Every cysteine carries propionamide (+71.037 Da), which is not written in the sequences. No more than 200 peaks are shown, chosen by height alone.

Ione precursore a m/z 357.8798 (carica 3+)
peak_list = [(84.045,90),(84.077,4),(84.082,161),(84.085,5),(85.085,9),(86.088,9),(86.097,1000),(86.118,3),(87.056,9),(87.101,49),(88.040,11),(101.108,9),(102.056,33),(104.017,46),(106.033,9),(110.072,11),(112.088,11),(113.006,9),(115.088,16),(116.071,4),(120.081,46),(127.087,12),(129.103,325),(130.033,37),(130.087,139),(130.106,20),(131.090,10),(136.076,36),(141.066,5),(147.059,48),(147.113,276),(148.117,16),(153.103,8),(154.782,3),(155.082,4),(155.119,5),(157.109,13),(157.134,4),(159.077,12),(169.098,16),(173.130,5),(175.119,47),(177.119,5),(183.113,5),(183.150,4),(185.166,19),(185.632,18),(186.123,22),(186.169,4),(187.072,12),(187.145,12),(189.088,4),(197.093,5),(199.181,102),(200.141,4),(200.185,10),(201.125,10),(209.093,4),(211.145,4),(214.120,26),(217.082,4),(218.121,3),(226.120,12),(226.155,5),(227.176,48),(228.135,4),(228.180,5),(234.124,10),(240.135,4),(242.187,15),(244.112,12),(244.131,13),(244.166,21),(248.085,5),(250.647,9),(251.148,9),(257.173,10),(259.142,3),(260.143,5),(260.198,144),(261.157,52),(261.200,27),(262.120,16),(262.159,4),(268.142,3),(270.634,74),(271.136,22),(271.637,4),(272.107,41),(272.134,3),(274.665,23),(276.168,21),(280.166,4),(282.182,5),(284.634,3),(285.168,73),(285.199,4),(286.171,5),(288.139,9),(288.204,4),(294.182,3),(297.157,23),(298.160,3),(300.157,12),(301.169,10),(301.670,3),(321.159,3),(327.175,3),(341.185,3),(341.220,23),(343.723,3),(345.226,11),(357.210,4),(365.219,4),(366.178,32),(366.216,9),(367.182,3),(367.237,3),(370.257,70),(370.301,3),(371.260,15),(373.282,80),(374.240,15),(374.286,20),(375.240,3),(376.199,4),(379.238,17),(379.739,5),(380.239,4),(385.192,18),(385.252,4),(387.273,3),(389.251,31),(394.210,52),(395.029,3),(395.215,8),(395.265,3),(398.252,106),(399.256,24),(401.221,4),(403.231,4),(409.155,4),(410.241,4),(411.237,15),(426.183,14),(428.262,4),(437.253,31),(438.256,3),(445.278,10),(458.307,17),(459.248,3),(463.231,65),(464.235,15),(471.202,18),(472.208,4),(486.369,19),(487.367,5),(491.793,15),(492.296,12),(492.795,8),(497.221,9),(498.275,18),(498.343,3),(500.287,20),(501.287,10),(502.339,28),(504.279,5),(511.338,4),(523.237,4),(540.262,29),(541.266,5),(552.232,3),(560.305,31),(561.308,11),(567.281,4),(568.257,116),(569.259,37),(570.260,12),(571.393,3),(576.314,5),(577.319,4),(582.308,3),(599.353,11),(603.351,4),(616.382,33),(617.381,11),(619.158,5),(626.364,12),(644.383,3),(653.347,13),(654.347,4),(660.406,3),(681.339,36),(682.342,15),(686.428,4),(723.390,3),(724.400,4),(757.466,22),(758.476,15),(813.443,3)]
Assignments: imm. E-H2O (84.045) | imm. K-NH3 (84.082) | imm. K-NH3 isotope (85.085) | imm. L/I (86.097) | imm. L/I isotope (87.101) | imm. K (101.108) | a1 (102.056) | y1-H2O (129.103) | y1-NH3 (130.087) | y1-H2O isotope (130.106) | y1-NH3 isotope (131.090) | y1 (147.113) | y1 isotope (148.117) | a2 (159.077) | internal GK (186.123) | b2 (187.072) | y3++ (187.145) | internal II-CO (199.181) | internal II-CO isotope (200.185) | internal KP (226.155) | internal II (227.176) | internal II isotope (228.180) | y2-H2O (242.187) | internal PC-CO (244.112) | internal CI-CO (260.143) | y2 (260.198) | y2 isotope (261.200) | internal PC (272.107) | b5-H2O++ (284.634) | internal CI (288.139) | b3-H2O (297.157) | b3-H2O isotope (298.160) | y3 (373.282) | y3 isotope (374.286) | y6++ (379.238) | y6++ isotope (379.739) | y6++ 2nd isotope (380.239) | internal PCI (385.192) | b4-H2O (394.210) | b4-H2O isotope (395.215) | internal CII (401.221) | y4 (486.369) | internal PCII (498.275) | b5-H2O (568.257) | b5-H2O isotope (569.259) | b5-H2O 2nd isotope (570.260) | b6-H2O (681.339) | b6-H2O isotope (682.342) | y6 (757.466) | y6 isotope (758.476)
Peptide candidates:
1) EGKPCIIIK - confident
PTMs: only the fixed ones; Elemental formula: C48H86N12O13S; Bonds covered: 6 of 8; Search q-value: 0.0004; Source protein: Sodium/potassium-transporting ATPase subunit beta-1 (ATP1B1, P05026); Position in protein: 171-179; Species: Homo sapiens; Measured neutral mass: 1070.618 Da; Order not shown by the fragments: E1-G2, P4-C5

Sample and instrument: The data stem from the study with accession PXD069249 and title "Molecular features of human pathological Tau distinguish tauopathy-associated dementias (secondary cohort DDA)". The sample was obtained from Homo sapiens. Experimental condition: material: brain tissue, Brodmann area 39; extract: sarkosyl-insoluble fraction; clinical group: progressive supranuclear palsy. Proteins were proteolysed with trypsin. Peptides were fragmented with HCD and the spectra were recorded on Q Exactive HF.